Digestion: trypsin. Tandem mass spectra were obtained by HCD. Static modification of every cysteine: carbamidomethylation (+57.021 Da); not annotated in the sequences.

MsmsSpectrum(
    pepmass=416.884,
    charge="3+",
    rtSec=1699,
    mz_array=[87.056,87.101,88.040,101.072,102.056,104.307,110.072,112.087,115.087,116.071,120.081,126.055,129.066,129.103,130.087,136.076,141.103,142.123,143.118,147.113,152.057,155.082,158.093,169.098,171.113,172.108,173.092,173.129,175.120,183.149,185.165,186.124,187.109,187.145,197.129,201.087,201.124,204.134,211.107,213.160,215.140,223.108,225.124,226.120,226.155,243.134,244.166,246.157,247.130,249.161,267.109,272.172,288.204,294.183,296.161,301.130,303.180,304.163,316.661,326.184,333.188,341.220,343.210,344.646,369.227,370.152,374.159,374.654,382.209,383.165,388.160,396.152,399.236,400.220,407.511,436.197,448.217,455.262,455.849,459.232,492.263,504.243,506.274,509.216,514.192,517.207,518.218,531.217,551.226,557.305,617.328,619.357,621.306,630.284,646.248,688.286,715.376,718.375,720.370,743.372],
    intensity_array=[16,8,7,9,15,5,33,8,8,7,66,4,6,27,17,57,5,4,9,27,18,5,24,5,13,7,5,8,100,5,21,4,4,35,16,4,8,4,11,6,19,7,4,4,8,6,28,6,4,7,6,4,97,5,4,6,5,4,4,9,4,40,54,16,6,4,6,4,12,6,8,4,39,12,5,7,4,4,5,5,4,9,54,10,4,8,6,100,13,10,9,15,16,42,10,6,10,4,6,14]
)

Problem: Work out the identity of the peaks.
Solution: y1 175.120, y2 246.157, y3 343.210, y3^2 172.108, y4 506.274, y5 619.357, b5 531.217, b6 630.284, b7 743.372, y1-17 158.093, y3-17 326.184, b5-17 514.192, a7 715.376, imm. D 88.040, imm. R-17 112.087, imm. Y 136.076

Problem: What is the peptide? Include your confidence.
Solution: RDGSDVIYPAR (99%)
Another precursor seems to contribute: SYHEEFNPPK [z=3] - y1 147.113, y2 244.166, y3 341.220, b3 388.160, y4 455.262, b4 517.207, b5 646.248